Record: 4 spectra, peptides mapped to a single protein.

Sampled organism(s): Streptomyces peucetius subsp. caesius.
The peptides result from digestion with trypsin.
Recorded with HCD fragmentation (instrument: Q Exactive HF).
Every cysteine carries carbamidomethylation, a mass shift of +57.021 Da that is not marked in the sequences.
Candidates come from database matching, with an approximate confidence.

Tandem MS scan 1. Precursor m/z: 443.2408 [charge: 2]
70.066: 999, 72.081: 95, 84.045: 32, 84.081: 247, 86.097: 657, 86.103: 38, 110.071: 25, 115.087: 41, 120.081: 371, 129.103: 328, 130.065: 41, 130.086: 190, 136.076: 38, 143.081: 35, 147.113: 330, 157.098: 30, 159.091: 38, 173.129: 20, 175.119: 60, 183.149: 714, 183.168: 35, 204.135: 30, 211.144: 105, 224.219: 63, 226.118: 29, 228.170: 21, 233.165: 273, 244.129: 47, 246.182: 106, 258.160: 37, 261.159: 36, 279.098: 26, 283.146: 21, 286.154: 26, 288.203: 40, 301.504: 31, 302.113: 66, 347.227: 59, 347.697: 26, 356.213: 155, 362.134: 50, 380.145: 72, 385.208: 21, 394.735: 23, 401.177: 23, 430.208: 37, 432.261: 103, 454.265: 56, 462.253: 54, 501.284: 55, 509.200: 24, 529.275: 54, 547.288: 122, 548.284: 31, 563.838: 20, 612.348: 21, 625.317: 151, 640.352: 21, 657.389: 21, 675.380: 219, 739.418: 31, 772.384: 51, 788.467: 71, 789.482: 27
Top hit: LFYDTVK, 0.99
Fragment assignments: V immonium = 72.08 | K-NH3 immonium = 84.08 | L/I immonium = 86.10 | F immonium = 120.08 | y1-H2O = 129.10 | y1-NH3 = 130.09 | Y immonium = 136.08 | y1 = 147.11 | y2-H2O = 228.17 | a2 = 233.17 | y2 = 246.18 | b2 = 261.16 | y3 = 347.23 | internal YDT-H2O = 362.13 | internal YDT = 380.15 | y4 = 462.25 | y5 = 625.32 | y6 = 772.38

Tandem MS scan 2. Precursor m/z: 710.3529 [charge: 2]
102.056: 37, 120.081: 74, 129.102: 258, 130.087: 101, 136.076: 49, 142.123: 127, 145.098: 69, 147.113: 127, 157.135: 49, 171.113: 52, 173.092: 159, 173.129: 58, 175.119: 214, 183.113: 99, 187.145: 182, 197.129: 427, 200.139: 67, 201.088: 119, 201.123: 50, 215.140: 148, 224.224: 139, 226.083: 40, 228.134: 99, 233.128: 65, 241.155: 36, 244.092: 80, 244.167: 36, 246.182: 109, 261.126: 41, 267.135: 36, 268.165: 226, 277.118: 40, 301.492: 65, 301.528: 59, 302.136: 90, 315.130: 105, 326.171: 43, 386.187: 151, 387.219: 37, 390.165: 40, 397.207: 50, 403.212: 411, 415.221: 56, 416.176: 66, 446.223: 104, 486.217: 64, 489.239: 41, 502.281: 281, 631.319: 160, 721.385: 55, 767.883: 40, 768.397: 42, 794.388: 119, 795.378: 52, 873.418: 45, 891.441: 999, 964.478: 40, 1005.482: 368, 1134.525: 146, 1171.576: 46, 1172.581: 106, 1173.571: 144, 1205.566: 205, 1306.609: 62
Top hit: ITAENPYEVPMR, 0.99
Fragment assignments: E immonium = 102.06 | Y immonium = 136.08 | internal TA-CO = 145.10 | internal TA = 173.09 | y1 = 175.12 | a2 = 187.15 | b2-H2O = 197.13 | internal AE = 201.09 | b2 = 215.14 | internal EN-H2O = 226.08 | internal PY-CO = 233.13 | internal EN = 244.09 | internal PY = 261.13 | b3-H2O = 268.17 | internal TAE = 302.14 | internal AEN = 315.13 | internal EVP = 326.17 | y3-NH3 = 386.19 | internal PYE = 390.17 | b4-H2O = 397.21 | y3 = 403.21 | b4 = 415.22 | internal TAEN = 416.18 | y7²⁺ = 446.22 | y4 = 502.28 | y5 = 631.32 | y6 = 794.39 | y7 = 891.44 | y8 = 1005.48 | y9 = 1134.53 | y10 = 1205.57 | y11 = 1306.61

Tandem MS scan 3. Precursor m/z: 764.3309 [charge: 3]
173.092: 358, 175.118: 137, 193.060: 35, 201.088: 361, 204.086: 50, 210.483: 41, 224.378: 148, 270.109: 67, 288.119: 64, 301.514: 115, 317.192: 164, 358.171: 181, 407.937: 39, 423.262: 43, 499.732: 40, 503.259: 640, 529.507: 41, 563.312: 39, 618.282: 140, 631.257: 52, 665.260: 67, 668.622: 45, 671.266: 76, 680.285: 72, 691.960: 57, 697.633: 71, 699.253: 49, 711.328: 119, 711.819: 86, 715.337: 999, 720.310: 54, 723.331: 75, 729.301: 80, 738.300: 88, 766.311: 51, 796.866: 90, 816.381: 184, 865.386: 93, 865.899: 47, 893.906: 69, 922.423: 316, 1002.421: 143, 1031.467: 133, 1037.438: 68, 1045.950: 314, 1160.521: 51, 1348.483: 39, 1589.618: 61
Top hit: AESCGGHFREESQTPDGEAAR, 0.99
Fragment assignments: a2 = 173.09 | y1 = 175.12 | b2 = 201.09 | b3-H2O = 270.11 | b3 = 288.12 | y3 = 317.19 | y7²⁺ = 358.17 | y5 = 503.26 | y6 = 618.28 | b12-H2O²⁺ = 665.26 | y18³⁺ = 668.62 | y19³⁺ = 697.63 | b7 = 699.25 | y7 = 715.34 | y13²⁺ = 723.33 | b13-H2O²⁺ = 729.30 | b13²⁺ = 738.30 | y14²⁺ = 796.87 | y8 = 816.38 | y15²⁺ = 865.39 | y16²⁺ = 893.91 | y17²⁺ = 922.42 | b9 = 1002.42 | y10 = 1031.47 | y19-NH3²⁺ = 1037.44 | y19²⁺ = 1045.95 | y11 = 1160.52

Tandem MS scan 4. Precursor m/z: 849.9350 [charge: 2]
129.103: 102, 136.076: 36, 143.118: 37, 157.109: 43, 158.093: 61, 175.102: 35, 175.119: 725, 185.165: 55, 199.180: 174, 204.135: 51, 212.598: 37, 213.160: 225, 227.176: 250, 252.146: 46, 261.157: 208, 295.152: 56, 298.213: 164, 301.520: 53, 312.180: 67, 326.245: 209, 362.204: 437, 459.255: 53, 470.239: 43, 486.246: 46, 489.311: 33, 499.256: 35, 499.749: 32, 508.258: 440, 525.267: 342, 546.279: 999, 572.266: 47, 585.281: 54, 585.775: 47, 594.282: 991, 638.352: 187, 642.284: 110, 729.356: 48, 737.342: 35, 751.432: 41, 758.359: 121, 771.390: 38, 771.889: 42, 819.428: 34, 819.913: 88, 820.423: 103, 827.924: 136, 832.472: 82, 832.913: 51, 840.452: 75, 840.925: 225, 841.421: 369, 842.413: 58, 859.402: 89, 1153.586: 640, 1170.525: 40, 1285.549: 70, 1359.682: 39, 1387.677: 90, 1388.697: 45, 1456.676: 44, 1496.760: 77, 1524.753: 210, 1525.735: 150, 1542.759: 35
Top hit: LLAVDGDRTPDSFHR, 0.99
Fragment assignments: y1-H2O = 157.11 | y1-NH3 = 158.09 | y1 = 175.12 | a2 = 199.18 | b2 = 227.18 | y2-NH3 = 295.15 | b3 = 298.21 | y2 = 312.18 | internal DRTP = 470.24 | y8-H2O²⁺ = 499.26 | y8-NH3²⁺ = 499.75 | y8²⁺ = 508.26 | y4 = 546.28 | y10-H2O²⁺ = 585.28 | y10-NH3²⁺ = 585.78 | y10²⁺ = 594.28 | y6 = 758.36 | b8 = 840.45 | prec-H2O²⁺ = 840.93 | prec-NH3²⁺ = 841.42 | y7 = 859.40 | b11 = 1153.59 | y10-NH3 = 1170.53 | y11-NH3 = 1285.55 | b13 = 1387.68 | a14 = 1496.76 | b14 = 1524.75

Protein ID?
Fumarate reductase/succinate dehydrogenase flavoprotein subunit (OGH68_33750, A0ABY6IG16).

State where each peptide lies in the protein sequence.
LFYDTVK (106-112), ITAENPYEVPMR (394-405), LLAVDGDRTPDSFHR (499-513), AESCGGHFREESQTPDGEAAR (587-607).

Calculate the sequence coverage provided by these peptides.
Sequence coverage: 55/647 residues, 9%.